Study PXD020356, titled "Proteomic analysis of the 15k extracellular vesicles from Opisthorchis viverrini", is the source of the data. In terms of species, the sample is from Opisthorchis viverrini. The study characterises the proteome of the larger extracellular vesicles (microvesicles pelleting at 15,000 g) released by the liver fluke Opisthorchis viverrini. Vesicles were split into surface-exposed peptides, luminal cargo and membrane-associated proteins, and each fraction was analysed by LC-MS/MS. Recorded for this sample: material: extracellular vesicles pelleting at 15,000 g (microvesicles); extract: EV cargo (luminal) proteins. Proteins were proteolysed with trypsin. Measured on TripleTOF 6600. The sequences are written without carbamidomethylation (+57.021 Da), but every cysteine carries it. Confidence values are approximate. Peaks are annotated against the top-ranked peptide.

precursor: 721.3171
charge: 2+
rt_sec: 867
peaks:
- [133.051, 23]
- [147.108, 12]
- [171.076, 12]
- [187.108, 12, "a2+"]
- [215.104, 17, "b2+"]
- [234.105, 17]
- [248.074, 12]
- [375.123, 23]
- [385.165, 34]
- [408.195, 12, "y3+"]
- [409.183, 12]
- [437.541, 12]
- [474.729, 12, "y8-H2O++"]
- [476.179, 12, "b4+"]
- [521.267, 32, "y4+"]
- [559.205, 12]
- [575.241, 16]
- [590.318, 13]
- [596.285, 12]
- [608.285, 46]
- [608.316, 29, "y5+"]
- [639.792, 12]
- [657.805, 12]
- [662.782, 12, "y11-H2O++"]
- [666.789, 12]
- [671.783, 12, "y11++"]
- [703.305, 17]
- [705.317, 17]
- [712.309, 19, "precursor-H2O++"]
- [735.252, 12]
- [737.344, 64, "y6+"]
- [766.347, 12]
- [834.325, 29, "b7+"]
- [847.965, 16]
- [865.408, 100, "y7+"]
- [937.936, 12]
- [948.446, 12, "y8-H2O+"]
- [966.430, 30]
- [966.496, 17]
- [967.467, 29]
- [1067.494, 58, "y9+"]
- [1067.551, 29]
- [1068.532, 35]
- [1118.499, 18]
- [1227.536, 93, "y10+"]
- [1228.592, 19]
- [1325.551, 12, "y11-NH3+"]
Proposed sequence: VDCTTQESLCTK (99%)
Chemical formula: C56H96N16O24S2
Theoretical neutral mass: 1440.6225 Da
Precursor error: -2.0 ppm
Intensity explained: 49%
Cleavages seen: 9 of 11
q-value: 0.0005
Precursor neutral mass: 1440.620 Da
Residues the ladder does not order: C10-K12